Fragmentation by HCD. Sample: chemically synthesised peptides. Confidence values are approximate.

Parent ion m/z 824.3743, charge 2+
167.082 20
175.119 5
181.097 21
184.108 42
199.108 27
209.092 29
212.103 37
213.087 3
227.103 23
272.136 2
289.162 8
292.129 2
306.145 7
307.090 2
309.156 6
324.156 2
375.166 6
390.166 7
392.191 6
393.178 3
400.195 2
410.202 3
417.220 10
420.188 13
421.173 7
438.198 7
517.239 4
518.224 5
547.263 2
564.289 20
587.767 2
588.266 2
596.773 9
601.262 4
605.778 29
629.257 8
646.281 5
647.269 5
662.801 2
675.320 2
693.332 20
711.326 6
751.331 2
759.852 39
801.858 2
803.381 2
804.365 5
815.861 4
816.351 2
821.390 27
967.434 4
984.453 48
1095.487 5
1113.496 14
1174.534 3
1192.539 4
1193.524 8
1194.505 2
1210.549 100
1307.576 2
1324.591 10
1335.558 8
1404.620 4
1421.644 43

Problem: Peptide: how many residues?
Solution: Peptide length = 13 residues.

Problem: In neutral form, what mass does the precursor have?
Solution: 1646.734 Da. Working: subtract the proton mass 1.00728 from the m/z, then multiply by 2.

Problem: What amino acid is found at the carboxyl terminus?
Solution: Arginine, R.

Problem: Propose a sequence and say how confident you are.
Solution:
#1 EPPNPEYQEFQNR (confidence 99%)

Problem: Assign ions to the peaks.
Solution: {"y1": 175.119, "int. PN-CO": 184.108, "a2": 199.108, "b2-H2O": 209.092, "int. PN": 212.103, "b2": 227.103, "y2-NH3": 272.136, "y2": 289.162, "int. YQ": 292.129, "b3-H2O": 306.145, "int. PPN": 309.156, "b3": 324.156, "int. PEY": 390.166, "y3-NH3": 400.195, "a4": 410.202, "y3": 417.220, "b4-H2O": 420.188, "b4-NH3": 421.173, "b4": 438.198, "b5-H2O": 517.239, "b5-NH3": 518.224, "y4-NH3": 547.263, "y4": 564.289, "y9-H2O^2": 596.773, "int. PNPEY": 601.262, "y9^2": 605.778, "b6-H2O": 646.281, "b6-NH3": 647.269, "y10^2": 662.801, "y5-H2O": 675.320, "y5": 693.332, "y11^2": 711.326, "y12^2": 759.852, "y6-H2O": 803.381, "y6-NH3": 804.365, "parent-NH3^2": 815.861, "y6": 821.390, "y7-NH3": 967.434, "y7": 984.453, "y8-H2O": 1095.487, "y8": 1113.496, "y9-H2O": 1192.539, "y9-NH3": 1193.524, "y9": 1210.549, "y10-NH3": 1307.576, "y10": 1324.591, "y11-NH3": 1404.620, "y11": 1421.644}

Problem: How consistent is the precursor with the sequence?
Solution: The error is +0.9 ppm, given a calculated m/z of 824.3735.

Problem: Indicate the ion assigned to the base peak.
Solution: mz=1210.549; ion=y9; description=the last 9 residues (PEYQEFQNR), charge 1+

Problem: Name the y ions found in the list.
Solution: y1, y2, y3, y4, y5, y6, y7, y8, y9, y10, y11 and y12.